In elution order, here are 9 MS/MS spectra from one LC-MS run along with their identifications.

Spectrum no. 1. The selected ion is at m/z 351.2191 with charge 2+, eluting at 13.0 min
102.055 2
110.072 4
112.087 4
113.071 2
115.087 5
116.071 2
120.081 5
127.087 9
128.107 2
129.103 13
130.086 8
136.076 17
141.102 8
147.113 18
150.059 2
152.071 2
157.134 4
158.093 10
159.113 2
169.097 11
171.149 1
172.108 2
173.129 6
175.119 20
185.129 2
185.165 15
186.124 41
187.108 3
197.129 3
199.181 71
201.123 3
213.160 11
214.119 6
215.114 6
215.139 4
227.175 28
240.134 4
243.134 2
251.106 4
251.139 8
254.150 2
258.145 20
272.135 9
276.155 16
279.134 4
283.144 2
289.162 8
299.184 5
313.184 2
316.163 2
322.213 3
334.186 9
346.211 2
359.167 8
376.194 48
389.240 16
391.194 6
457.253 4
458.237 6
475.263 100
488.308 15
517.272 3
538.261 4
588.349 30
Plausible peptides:
1. ILVSGGR: 99%
Calculated monoisotopic mass: 700.4232 Da
Precursor mass error: +0.7 ppm
Matched intensity: 57%
Backbone bonds with an ion: 5 of 6
Fragment matches:
| m/z | ion |
|---|---|
| 175.119 | y1 |
| 289.162 | y3 |
| 376.194 | y4 |
| 475.263 | y5 |
| 588.349 | y6 |
| 227.175 | b2 |
| 158.093 | y1-17 |
| 215.114 | y2-17 |
| 272.135 | y3-17 |
| 359.167 | y4-17 |
| 457.253 | y5-18 |
| 458.237 | y5-17 |
| 199.181 | a2 |
| 159.113 | internal VS-28 |
| 169.097 | internal VS-18 |
| 185.165 | internal LV-28 |
| 187.108 | internal VS |
| 213.160 | internal LV |
| 112.087 | imm. R-17 |

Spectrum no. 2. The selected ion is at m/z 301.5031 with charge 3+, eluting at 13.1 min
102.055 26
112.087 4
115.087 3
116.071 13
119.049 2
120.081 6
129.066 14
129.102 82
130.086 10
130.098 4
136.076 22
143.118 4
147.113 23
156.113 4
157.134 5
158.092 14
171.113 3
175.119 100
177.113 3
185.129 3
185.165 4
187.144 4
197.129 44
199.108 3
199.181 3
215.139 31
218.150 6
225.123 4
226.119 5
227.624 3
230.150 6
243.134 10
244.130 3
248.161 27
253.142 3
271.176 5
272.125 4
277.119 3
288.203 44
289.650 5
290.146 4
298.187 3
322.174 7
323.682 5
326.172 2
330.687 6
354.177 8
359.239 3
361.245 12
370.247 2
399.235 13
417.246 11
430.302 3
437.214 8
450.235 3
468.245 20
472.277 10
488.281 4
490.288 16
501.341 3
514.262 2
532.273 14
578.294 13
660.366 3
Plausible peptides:
1. EIKDELR: 98%
Calculated monoisotopic mass: 901.4869 Da
Precursor mass error: +0.6 ppm
Matched intensity: 43%
Backbone bonds with an ion: 5 of 6
Fragment matches:
| m/z | ion |
|---|---|
| 175.119 | y1 |
| 288.203 | y2 |
| 417.246 | y3 |
| 532.273 | y4 |
| 660.366 | y5 |
| 330.687 | y5(2+) |
| 243.134 | b2 |
| 158.092 | y1-17 |
| 271.176 | y2-17 |
| 399.235 | y3-18 |
| 514.262 | y4-18 |
| 322.174 | y5-17(2+) |
| 225.123 | b2-18 |
| 177.113 | b3-18(2+) |
| 468.245 | b4-18 |
| 102.055 | a1 |
| 215.139 | a2 |
| 244.130 | internal KD |
| 112.087 | imm. R-17 |

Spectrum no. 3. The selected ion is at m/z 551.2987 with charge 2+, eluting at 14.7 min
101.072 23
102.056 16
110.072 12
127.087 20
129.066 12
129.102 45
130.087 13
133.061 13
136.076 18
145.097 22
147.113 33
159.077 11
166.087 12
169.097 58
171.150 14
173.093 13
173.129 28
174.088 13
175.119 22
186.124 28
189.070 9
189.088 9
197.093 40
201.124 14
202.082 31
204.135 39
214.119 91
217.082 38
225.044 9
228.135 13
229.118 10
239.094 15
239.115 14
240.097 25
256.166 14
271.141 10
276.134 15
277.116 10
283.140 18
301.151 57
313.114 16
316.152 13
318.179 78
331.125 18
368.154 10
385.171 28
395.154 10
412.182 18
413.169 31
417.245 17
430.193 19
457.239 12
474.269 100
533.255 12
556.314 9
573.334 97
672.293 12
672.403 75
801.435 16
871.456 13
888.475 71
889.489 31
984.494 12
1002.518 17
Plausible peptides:
1. VNSEVVGVNGK: 99%
Calculated monoisotopic mass: 1100.5826 Da
Precursor mass error: +0.2 ppm
Matched intensity: 70%
Backbone bonds with an ion: 10 of 10
Fragment matches:
| m/z | ion |
|---|---|
| 147.113 | y1 |
| 204.135 | y2 |
| 318.179 | y3 |
| 417.245 | y4 |
| 474.269 | y5 |
| 573.334 | y6 |
| 672.403 | y7 |
| 801.435 | y8 |
| 888.475 | y9 |
| 1002.518 | y10 |
| 214.119 | b2 |
| 301.151 | b3 |
| 430.193 | b4 |
| 129.102 | y1-18 |
| 130.087 | y1-17 |
| 457.239 | y5-17 |
| 556.314 | y6-17 |
| 871.456 | y9-17 |
| 984.494 | y10-18 |
| 197.093 | b2-17 |
| 283.140 | b3-18 |
| 412.182 | b4-18 |
| 413.169 | b4-17 |
| 186.124 | a2 |
| 174.088 | internal NS-28 |
| 189.088 | internal SE-28 |
| 201.124 | internal EV-28 |
| 202.082 | internal NS |
| 217.082 | internal SE |
| 229.118 | internal EV |
| 256.166 | internal VVG |
| 271.141 | internal GVN |
| 313.114 | internal NSE-18 |
| 316.152 | internal SEV |
| 331.125 | internal NSE |
| 102.056 | imm. E |

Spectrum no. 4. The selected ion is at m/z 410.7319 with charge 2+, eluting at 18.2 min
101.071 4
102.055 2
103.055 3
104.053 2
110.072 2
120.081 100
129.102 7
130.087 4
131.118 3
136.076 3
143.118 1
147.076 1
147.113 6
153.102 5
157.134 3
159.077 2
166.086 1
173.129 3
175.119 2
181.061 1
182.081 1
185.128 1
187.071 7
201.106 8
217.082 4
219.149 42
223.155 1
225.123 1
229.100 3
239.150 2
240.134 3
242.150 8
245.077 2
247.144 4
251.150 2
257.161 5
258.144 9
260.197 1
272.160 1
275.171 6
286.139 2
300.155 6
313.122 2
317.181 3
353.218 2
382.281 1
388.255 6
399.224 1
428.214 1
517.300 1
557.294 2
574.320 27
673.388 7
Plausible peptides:
1. FVGELQK: 99%
Calculated monoisotopic mass: 819.4491 Da
Precursor mass error: +0.2 ppm
Matched intensity: 80%
Backbone bonds with an ion: 6 of 6
Fragment matches:
| m/z | ion |
|---|---|
| 147.113 | y1 |
| 275.171 | y2 |
| 388.255 | y3 |
| 517.300 | y4 |
| 574.320 | y5 |
| 673.388 | y6 |
| 247.144 | b2 |
| 129.102 | y1-18 |
| 130.087 | y1-17 |
| 257.161 | y2-18 |
| 258.144 | y2-17 |
| 557.294 | y5-17 |
| 219.149 | a2 |
| 159.077 | internal GE-28 |
| 187.071 | internal GE |
| 242.150 | internal LQ |
| 286.139 | internal VGE |
| 300.155 | internal GEL |
| 399.224 | internal VGEL |
| 428.214 | internal GELQ |
| 101.071 | imm. Q |
| 102.055 | imm. E |
| 120.081 | imm. F |

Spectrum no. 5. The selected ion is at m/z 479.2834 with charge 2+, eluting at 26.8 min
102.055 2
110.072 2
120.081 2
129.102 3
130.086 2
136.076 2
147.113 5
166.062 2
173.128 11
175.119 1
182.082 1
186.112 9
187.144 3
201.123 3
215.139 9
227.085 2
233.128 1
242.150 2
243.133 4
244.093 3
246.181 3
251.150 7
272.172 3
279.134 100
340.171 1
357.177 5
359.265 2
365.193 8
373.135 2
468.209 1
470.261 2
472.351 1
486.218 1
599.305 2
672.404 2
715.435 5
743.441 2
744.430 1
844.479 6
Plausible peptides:
1. IENELLVK: 99%
Calculated monoisotopic mass: 956.5542 Da
Precursor mass error: -2.1 ppm
Matched intensity: 25%
Backbone bonds with an ion: 7 of 7
Fragment matches:
| m/z | ion |
|---|---|
| 147.113 | y1 |
| 246.181 | y2 |
| 359.265 | y3 |
| 472.351 | y4 |
| 715.435 | y6 |
| 844.479 | y7 |
| 243.133 | b2 |
| 357.177 | b3 |
| 486.218 | b4 |
| 599.305 | b5 |
| 129.102 | y1-18 |
| 130.086 | y1-17 |
| 468.209 | b4-18 |
| 215.139 | a2 |
| 373.135 | internal ENE |
| 470.261 | internal NELL |
| 102.055 | imm. E |

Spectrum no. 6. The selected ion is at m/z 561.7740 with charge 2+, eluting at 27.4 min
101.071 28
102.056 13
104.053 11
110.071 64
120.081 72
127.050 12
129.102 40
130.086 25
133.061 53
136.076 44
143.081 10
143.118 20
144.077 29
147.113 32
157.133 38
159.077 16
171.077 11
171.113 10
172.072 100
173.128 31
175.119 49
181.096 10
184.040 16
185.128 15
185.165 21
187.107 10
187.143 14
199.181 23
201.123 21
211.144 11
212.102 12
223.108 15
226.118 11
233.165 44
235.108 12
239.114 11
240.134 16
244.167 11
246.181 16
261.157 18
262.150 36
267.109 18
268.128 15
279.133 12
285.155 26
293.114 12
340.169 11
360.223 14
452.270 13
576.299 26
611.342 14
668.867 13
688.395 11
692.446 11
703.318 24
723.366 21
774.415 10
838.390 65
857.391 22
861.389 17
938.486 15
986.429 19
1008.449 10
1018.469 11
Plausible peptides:
1. NGIDFSENVK: 99%
Calculated monoisotopic mass: 1121.5353 Da
Precursor mass error: -1.7 ppm
Matched intensity: 34%
Backbone bonds with an ion: 7 of 9
Fragment matches:
| m/z | ion |
|---|---|
| 147.113 | y1 |
| 246.181 | y2 |
| 360.223 | y3 |
| 576.299 | y5 |
| 723.366 | y6 |
| 838.390 | y7 |
| 172.072 | b2 |
| 285.155 | b3 |
| 129.102 | y1-18 |
| 130.086 | y1-17 |
| 268.128 | b3-17 |
| 144.077 | a2 |
| 102.056 | imm. E |
| 120.081 | imm. F |

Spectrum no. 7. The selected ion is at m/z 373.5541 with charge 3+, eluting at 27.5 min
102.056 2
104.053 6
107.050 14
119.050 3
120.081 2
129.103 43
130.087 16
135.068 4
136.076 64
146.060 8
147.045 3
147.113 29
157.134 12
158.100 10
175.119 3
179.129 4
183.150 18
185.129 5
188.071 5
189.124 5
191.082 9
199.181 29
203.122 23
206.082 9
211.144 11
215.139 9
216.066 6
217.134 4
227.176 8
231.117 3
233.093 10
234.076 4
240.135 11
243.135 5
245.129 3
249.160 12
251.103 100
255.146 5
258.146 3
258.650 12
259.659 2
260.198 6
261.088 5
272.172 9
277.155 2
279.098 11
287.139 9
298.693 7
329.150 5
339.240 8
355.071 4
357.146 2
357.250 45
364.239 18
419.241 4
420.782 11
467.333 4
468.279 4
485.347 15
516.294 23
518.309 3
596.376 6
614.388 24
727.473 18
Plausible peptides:
1. DYLLEKPIK: 99%
Calculated monoisotopic mass: 1117.6383 Da
Precursor mass error: +1.9 ppm
Matched intensity: 71%
Backbone bonds with an ion: 7 of 8
Fragment matches:
| m/z | ion |
|---|---|
| 147.113 | y1 |
| 260.198 | y2 |
| 357.250 | y3 |
| 179.129 | y3(2+) |
| 485.347 | y4 |
| 614.388 | y5 |
| 727.473 | y6 |
| 364.239 | y6(2+) |
| 420.782 | y7(2+) |
| 279.098 | b2 |
| 129.103 | y1-18 |
| 130.087 | y1-17 |
| 339.240 | y3-18 |
| 467.333 | y4-18 |
| 596.376 | y5-18 |
| 298.693 | y5-18(2+) |
| 261.088 | b2-18 |
| 251.103 | a2 |
| 183.150 | internal PI-28 |
| 199.181 | internal LL-28 |
| 211.144 | internal PI |
| 215.139 | internal LE-28 |
| 227.176 | internal LL |
| 240.135 | internal EK-18 |
| 243.135 | internal LE |
| 249.160 | internal YL-28 |
| 258.146 | internal EK |
| 277.155 | internal YL |
| 468.279 | internal LEKP |
| 102.056 | imm. E |
| 136.076 | imm. Y |

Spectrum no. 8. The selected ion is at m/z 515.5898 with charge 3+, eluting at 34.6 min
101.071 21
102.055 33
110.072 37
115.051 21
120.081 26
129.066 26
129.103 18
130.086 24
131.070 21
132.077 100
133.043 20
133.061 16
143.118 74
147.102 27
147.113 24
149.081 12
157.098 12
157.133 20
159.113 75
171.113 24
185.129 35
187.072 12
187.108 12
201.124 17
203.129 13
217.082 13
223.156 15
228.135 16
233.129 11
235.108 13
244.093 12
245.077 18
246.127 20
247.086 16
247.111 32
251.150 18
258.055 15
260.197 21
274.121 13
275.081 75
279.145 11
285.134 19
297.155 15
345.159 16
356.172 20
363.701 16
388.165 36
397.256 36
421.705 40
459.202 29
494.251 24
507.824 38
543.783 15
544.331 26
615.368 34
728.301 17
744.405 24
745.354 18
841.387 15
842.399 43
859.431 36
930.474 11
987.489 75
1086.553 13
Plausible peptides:
1. NC[+57.0215]LAVGADEAFHIK: 99%
Calculated monoisotopic mass: 1543.7453 Da
Precursor mass error: +1.5 ppm
Matched intensity: 69%
Backbone bonds with an ion: 11 of 13
Fragment matches:
| m/z | ion |
|---|---|
| 147.113 | y1 |
| 260.197 | y2 |
| 397.256 | y3 |
| 615.368 | y5 |
| 744.405 | y6 |
| 859.431 | y7 |
| 930.474 | y8 |
| 987.489 | y9 |
| 494.251 | y9(2+) |
| 1086.553 | y10 |
| 543.783 | y10(2+) |
| 275.081 | b2 |
| 388.165 | b3 |
| 459.202 | b4 |
| 129.103 | y1-18 |
| 130.086 | y1-17 |
| 363.701 | y6-18(2+) |
| 842.399 | y7-17 |
| 421.705 | y7-17(2+) |
| 258.055 | b2-17 |
| 247.086 | a2 |
| 101.071 | internal GA-28 |
| 129.066 | internal GA |
| 143.118 | internal AV-28 |
| 157.098 | internal VG |
| 157.133 | internal LA-28 |
| 171.113 | internal AV |
| 185.129 | internal LA |
| 187.072 | internal AD |
| 217.082 | internal DE-28 |
| 223.156 | internal HI-28 |
| 228.135 | internal AVG |
| 244.093 | internal GAD |
| 245.077 | internal DE |
| 246.127 | internal C[+57.0215]L-28 |
| 251.150 | internal HI |
| 274.121 | internal C[+57.0215]L |
| 285.134 | internal FH |
| 345.159 | internal C[+57.0215]LA |
| 356.172 | internal AFH |
| 102.055 | imm. E |
| 110.072 | imm. H |
| 120.081 | imm. F |
| 133.043 | imm. C(cam) |

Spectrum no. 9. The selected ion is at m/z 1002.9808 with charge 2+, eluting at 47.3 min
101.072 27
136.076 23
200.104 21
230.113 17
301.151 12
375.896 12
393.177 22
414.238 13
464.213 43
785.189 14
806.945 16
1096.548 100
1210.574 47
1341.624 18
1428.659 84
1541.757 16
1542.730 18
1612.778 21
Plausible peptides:
1. YTQAISMNPGFAESYLGR: 90%
Calculated monoisotopic mass: 2003.9411 Da
Precursor mass error: +3.0 ppm
Matched intensity: 89%
Backbone bonds with an ion: 6 of 17
Fragment matches:
| m/z | ion |
|---|---|
| 1096.548 | y10 |
| 1341.624 | y12 |
| 1428.659 | y13 |
| 1541.757 | y14 |
| 1612.778 | y15 |
| 393.177 | b3 |
| 464.213 | b4 |
| 1210.574 | b11 |
| 200.104 | internal QA |
| 230.113 | internal TQ |
| 301.151 | internal TQA |
| 414.238 | internal TQAI |
| 101.072 | imm. Q |
| 136.076 | imm. Y |

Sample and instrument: Protease for the digest: trypsin. Spectra from Q Exactive HF, fragmentation method HCD.